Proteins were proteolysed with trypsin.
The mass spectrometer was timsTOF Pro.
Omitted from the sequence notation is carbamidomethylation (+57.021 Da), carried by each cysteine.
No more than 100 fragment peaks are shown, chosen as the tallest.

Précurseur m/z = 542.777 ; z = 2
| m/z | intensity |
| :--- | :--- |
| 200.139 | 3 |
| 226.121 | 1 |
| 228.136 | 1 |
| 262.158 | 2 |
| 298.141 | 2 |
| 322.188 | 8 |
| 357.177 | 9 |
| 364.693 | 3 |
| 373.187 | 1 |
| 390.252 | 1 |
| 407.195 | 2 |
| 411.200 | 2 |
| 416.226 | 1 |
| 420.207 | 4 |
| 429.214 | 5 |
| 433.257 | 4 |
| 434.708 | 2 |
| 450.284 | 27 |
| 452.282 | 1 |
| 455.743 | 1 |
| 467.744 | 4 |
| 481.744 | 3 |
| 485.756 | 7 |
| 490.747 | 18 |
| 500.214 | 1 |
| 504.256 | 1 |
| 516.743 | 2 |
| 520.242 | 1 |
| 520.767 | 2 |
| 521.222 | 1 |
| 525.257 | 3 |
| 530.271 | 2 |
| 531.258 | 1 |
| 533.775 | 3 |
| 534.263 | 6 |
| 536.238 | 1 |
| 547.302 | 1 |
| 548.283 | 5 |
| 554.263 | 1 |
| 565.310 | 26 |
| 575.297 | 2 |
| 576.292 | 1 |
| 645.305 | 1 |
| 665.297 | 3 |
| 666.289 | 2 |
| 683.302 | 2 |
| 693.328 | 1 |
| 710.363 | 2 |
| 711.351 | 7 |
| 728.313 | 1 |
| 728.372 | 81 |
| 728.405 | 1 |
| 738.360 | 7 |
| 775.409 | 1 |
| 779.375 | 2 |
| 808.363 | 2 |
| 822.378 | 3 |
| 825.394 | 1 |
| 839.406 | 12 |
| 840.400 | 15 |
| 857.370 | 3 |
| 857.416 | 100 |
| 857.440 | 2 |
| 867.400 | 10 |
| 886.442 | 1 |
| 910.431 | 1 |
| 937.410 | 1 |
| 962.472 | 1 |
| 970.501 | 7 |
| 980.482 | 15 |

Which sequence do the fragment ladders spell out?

The precursor appears at m/z 542.777 with charge 2+; its neutral mass is 1083.539 Da.

The y ladder begins at 19.018 (water plus a proton) and is read from the C-terminus:
y2 322.188: +303.170 = possibly F + R (order not shown)
y3 450.284: +128.096 = K
y4 565.310: +115.026 = D
y5 728.372: +163.062 = Y
y6 857.416: +129.044 = E
y7 970.501: +113.085 = L/I
Step from the final y ion to the whole peptide (MH+): 114.05 = N

We read the b series from the N-terminus, starting from a proton (1.007):
b2 228.136: +227.129 = possibly A + R, or L/I + N, or Q + V (order not shown)
b3 357.177: +129.041 = E
b4 520.242: +163.065 = Y
b(n) 910.431: +390.189 = a gap, left open
From the final b ion to the whole peptide (MH+ minus water): 156.11 = R

Joining the ladders at b 910.431 and y 322.188: 147.06 = F

The matched peptide reads NLEYDKFR and has a calculated mass of 1083.535 Da. The steps do not tell L from I, so the letters chosen there are not shown by the ladders.

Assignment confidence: 0.99
Labelled peaks:
322.188,y_2
450.284,y_3
565.310,y_4
728.372,y_5
364.693,y_5^2
857.416,y_6
429.214,y_6^2
970.501,y_7
485.756,y_7^2
228.136,b_2
357.177,b_3
520.242,b_4
910.431,b_7
433.257,y_3-NH3
547.302,y_4-H2O
548.283,y_4-NH3
710.363,y_5-H2O
711.351,y_5-NH3
839.406,y_6-H2O
840.400,y_6-NH3
420.207,y_6-H2O^2
200.139,a_2
533.775,precursor-H2O^2
534.263,precursor-NH3^2
407.195,internal YDK
521.222,internal LEYD
536.238,internal EYDK
554.263,internal YDKF